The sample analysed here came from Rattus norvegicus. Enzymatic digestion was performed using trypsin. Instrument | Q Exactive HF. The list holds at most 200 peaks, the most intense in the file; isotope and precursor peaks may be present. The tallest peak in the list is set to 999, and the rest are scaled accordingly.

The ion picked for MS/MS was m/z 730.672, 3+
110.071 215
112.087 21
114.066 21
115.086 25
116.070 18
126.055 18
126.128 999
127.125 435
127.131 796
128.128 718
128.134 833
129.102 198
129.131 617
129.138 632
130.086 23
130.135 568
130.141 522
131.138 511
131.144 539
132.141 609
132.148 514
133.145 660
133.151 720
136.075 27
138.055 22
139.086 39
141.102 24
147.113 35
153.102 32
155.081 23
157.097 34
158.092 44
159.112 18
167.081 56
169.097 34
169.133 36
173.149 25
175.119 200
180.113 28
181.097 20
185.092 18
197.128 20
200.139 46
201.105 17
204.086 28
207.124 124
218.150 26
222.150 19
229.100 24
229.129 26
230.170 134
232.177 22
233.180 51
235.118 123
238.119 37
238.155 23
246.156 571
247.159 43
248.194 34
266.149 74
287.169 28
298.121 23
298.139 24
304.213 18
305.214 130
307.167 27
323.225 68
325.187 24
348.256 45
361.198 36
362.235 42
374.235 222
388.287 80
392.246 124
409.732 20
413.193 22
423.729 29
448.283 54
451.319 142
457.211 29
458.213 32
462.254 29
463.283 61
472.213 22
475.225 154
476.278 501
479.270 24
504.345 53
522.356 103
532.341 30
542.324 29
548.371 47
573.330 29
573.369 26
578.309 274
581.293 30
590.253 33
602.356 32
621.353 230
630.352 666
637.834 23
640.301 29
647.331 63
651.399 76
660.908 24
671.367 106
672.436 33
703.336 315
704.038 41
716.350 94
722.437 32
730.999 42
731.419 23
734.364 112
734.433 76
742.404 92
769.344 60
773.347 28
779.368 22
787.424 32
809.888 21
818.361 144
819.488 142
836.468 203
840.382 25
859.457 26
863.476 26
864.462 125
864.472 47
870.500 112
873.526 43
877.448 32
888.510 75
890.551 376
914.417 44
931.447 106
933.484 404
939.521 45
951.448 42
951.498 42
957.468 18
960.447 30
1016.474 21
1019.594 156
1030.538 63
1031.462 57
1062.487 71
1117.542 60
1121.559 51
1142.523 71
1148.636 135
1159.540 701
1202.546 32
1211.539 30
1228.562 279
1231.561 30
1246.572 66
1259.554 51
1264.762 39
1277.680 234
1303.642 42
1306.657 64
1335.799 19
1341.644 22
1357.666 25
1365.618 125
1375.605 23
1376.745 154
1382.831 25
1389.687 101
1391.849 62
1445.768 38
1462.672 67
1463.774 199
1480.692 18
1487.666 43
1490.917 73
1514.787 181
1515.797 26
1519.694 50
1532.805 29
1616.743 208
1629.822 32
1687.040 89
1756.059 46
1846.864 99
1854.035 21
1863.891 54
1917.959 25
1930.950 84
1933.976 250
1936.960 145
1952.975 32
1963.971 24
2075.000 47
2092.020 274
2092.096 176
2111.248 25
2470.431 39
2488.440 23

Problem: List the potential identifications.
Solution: [TMTpro]-GNPGPHS[Phospho]PMLDLDNDAR (near certain)

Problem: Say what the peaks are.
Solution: [(110.071, "imm H"), (112.087, "imm R-NH3"), (126.128, "reporter ion"), (127.125, "reporter ion"), (127.131, "reporter ion"), (128.128, "reporter ion"), (128.134, "reporter ion"), (129.131, "reporter ion"), (129.138, "reporter ion"), (130.135, "reporter ion"), (130.141, "reporter ion"), (131.138, "reporter ion"), (131.144, "reporter ion"), (132.141, "reporter ion"), (132.148, "reporter ion"), (133.145, "reporter ion"), (133.151, "reporter ion"), (155.081, "int PG"), (158.092, "y1-NH3"), (175.119, "y1"), (181.097, "y3++"), (201.105, "int PM-CO"), (207.124, "int PH-CO"), (229.100, "int PM"), (229.129, "y2-NH3"), (235.118, "int PH"), (238.119, "y4++"), (246.156, "y2"), (247.159, "y2 13C"), (305.214, "cleaved tag"), (362.235, "b1"), (423.729, "b6-H2O++"), (448.283, "a2"), (457.211, "y4-H2O"), (475.225, "y4"), (476.278, "b2"), (573.330, "b3"), (581.293, "b9-H3PO4++"), (590.253, "y5"), (602.356, "a4"), (630.352, "b4"), (637.834, "b10-H3PO4++"), (703.336, "y6"), (818.361, "y7"), (836.468, "a6"), (864.462, "b6"), (914.417, "y8-NH3"), (931.447, "y8"), (933.484, "b7-H3PO4"), (1030.538, "b8-H3PO4"), (1031.462, "b7"), (1062.487, "y9"), (1142.523, "y10-NH3"), (1159.540, "y10"), (1228.562, "y11-H3PO4"), (1231.561, "a9"), (1259.554, "b9"), (1365.618, "y12-H3PO4"), (1389.687, "b11-H3PO4"), (1462.672, "y13-H3PO4"), (1487.666, "b11"), (1519.694, "y14-H3PO4"), (1616.743, "y15-H3PO4"), (1846.864, "b15-H3PO4")]

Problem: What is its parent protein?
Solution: Exocyst complex component 2 (Exoc2, O54921), residues 398 to 414.